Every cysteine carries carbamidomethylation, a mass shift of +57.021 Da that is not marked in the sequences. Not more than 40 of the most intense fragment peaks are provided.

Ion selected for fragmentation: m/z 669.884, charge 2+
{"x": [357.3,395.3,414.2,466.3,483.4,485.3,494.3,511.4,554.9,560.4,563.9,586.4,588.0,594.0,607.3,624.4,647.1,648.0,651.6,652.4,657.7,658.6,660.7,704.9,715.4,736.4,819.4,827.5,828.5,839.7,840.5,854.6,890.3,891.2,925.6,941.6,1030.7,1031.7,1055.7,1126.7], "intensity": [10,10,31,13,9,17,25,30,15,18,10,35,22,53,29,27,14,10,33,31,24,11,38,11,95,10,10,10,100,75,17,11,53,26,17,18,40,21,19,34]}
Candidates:
  LVANLIETAGATR[Label:13C(6)15N(4)] (confidence 0.99)
Molecular formula: C51[13C]6H101N13[15N]4O19; Intensity explained: 50%; Protein: Ribose-phosphate pyrophosphokinase (prs, P65236); Neutral mass: 1337.753 Da; Residues whose order the peaks leave open: L1-V2, A11-R13
Identified fragments:
* 357.3 = y3
* 414.2 = y4
* 483.4 = a5
* 485.3 = y5
* 494.3 = b5-NH3
* 511.4 = b5
* 563.9 = y11^2+
* 586.4 = y6
* 624.4 = b6
* 660.7 = prec-H2O^2+
* 715.4 = y7
* 736.4 = b7-NH3
* 828.5 = y8
* 854.6 = b8
* 925.6 = b9
* 941.6 = y9
* 1055.7 = y10
* 1126.7 = y11

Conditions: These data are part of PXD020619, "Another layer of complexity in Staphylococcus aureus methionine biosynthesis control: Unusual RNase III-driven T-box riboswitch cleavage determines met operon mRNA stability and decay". Sampled organism(s): Staphylococcus aureus subsp. aureus str. Newman. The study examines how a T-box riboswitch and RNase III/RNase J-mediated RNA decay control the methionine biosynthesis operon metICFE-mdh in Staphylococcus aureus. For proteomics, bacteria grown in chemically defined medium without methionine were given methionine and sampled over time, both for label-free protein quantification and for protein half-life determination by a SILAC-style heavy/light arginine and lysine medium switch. The digest was prepared with trypsin. Fragmentation was done with CID. Fragment tolerance: 0.5 m/z.